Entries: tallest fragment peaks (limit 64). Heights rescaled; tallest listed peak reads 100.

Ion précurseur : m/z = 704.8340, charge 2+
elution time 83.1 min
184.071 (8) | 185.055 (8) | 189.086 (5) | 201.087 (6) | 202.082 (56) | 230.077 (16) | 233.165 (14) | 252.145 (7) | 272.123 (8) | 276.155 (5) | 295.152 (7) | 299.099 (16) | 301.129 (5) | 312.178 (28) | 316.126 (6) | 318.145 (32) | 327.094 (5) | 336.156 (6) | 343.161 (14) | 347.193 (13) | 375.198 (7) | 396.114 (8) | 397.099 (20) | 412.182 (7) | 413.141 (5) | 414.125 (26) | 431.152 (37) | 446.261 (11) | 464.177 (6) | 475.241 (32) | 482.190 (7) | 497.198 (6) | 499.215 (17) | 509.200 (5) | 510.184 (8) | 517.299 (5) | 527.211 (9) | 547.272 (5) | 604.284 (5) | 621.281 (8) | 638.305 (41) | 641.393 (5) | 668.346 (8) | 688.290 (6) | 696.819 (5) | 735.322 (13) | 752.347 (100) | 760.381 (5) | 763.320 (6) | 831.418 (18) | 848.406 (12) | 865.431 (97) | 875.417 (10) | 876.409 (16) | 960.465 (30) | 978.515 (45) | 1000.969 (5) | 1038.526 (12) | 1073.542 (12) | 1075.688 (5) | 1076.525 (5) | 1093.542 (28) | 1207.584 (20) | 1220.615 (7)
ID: SNNDLLNYYHR
Chance of being right: 0.99
Lower-ranked matches: -
Molecular formula: C61H89N19O20 | Mass error: +0.2 ppm | Backbone bonds with an ion: 8 of 10 | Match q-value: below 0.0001 | From protein: Bacteriochlorophyllide d C-20 methyltransferase (bchU, Q8KGE0) | Taxon: Chlorobaculum tepidum | Order taken from the database: S1-N2, H10-R11
Explained peaks: b2-H2O (184.071); b2-NH3 (185.055); b2 (202.082); int(ND) (230.077); y2-NH3 (295.152); b3-NH3 (299.099); int(YH) (301.129); y2 (312.178); b3 (316.126); int(NDL) (343.161); b4-H2O (413.141); b4-NH3 (414.125); b4 (431.152); y3 (475.241); b5-NH3 (527.211); y8²⁺ (547.272); y4-NH3 (621.281); y4 (638.305); y5-NH3 (735.322); y5 (752.347); y6-NH3 (848.406); y6 (865.431); y7 (978.515); y8-NH3 (1076.525); y8 (1093.542); y9 (1207.584)
Probably co-isolated: STFIEANEAVAEK/2 at m/z 704.85, with b2 (189.086); y2 (276.155); b3 (336.156); y3 (347.193); y4 (446.261); y5 (517.299); y7 (760.381); y8 (831.418); y9 (960.465); y10 (1073.542); y11 (1220.615)

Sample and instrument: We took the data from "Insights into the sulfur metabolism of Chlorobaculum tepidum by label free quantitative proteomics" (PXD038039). The specimen is from Chlorobaculum tepidum TLS. Sample conditions: material: whole cell lysate; time: 40 hours post incubation. The digestion used trypsin. Fragmentation was carried out by HCD.